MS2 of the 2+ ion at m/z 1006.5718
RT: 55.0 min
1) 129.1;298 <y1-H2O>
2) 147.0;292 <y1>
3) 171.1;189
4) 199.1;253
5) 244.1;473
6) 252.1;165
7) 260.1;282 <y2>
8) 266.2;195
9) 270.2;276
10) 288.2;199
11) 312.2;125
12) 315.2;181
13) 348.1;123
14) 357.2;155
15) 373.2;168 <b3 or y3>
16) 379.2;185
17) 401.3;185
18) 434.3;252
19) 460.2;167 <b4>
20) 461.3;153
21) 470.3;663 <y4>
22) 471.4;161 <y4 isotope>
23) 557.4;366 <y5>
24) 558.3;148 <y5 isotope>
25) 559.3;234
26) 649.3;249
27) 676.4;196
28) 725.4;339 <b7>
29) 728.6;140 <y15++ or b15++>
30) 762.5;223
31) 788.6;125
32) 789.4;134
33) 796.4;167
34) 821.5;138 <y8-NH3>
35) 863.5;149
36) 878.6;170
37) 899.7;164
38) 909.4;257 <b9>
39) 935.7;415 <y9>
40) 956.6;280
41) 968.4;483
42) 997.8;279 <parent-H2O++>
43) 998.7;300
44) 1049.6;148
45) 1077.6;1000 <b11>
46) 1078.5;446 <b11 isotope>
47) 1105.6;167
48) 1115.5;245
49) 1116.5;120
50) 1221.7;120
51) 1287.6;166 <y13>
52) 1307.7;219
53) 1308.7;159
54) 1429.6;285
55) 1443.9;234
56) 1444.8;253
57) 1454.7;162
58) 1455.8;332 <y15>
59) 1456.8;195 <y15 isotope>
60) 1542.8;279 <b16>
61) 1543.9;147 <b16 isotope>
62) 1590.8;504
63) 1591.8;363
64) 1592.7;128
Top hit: R[Methyl]MASPPAPSPAPPAISPIIK
Posterior probability: 0.85
Runners-up: anything else (0.15)
Calculated monoisotopic mass: 2011.1289 Da
Intensity explained: 42%
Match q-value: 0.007
Protein match: Cdc42 effector protein 1 (CDC42EP1, Q00587)
Neutral mass: 2011.129 Da
Order not shown by the fragments: R1-S4, P6-A7, P8-S9, P10-A11, P12-I15, P17-I18

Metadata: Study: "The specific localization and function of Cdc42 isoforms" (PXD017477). Sample organism: Homo sapiens. Experimental condition: strain: HEK; material: cell lysate; extract: GFP-Trap immunoprecipitation, on-bead trypsin/LysC digest; time: 2 days after transfection. Protease: trypsin. Instrument: Orbitrap Fusion (fragmentation by HCD). The fragment scans are low resolution (about ±0.5 m/z).